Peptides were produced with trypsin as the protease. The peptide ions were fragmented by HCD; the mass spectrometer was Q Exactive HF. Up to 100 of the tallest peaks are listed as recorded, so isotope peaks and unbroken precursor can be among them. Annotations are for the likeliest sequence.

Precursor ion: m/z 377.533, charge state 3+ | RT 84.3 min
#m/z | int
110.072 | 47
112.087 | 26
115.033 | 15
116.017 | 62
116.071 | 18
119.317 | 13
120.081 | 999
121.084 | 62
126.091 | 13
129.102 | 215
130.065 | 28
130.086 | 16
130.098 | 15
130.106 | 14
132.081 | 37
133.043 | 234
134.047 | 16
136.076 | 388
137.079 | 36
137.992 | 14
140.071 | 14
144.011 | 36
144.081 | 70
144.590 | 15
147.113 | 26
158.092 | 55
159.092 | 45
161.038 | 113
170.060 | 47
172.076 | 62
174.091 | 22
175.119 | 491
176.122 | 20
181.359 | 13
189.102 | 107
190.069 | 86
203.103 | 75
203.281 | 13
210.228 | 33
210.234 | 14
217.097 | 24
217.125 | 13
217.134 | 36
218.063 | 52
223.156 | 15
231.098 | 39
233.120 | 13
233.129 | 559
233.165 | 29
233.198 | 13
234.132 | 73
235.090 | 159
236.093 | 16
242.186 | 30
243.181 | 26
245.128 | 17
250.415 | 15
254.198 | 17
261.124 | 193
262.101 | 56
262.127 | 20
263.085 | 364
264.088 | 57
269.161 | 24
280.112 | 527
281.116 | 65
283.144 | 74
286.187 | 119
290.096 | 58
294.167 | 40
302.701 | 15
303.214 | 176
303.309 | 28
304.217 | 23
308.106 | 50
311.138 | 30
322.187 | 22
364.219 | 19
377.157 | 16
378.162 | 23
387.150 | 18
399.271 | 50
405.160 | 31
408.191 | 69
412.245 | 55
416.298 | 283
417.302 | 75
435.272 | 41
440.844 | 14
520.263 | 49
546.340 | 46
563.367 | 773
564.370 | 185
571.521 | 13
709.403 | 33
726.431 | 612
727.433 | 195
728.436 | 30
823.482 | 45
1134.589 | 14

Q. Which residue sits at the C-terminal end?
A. R, arginine.

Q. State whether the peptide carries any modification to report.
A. Yes. To report: carbamidomethylation on C1.

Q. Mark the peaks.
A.
mz,ion
175.119,y1 +R
303.214,y2 +K
416.298,y3 +L
563.367,y4 +F
726.431,y5 +Y
823.482,y6 +P
412.245,y6^2
308.106,b2 +C(+57.02)F
405.160,b3 +P
158.092,y1-17
286.187,y2-17
399.271,y3-17
546.340,y4-17
709.403,y5-17
290.096,b2-18
387.150,b3-18
133.043,a1
280.112,a2
217.134,int FP-28
233.129,int PY-28
242.186,int LK
245.128,int FP
261.124,int PY
283.144,int YF-28
311.138,int YF
408.191,int FPY
112.087,Imm-R-17
120.081,Imm-F
136.076,Imm-Y
121.084,Imm-F+i
134.047,a1+i
137.079,Imm-Y+i
176.122,y1+i
234.132,int PY-28+i
262.127,int PY+i
281.116,a2+i
304.217,y2+i
417.302,y3+i
564.370,y4+i
727.433,y5+i
728.436,y5+2i

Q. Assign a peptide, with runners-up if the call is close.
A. {"C(+57.02)FPYFLKR": "confident, 99%"}

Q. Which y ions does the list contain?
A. y1, y2, y3, y4, y5 and y6.

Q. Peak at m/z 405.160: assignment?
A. m/z 405.160 corresponds to b3, i.e. the first 3 residues (CFP), charge 1+.

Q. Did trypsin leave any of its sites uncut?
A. 1, C-terminal to K7.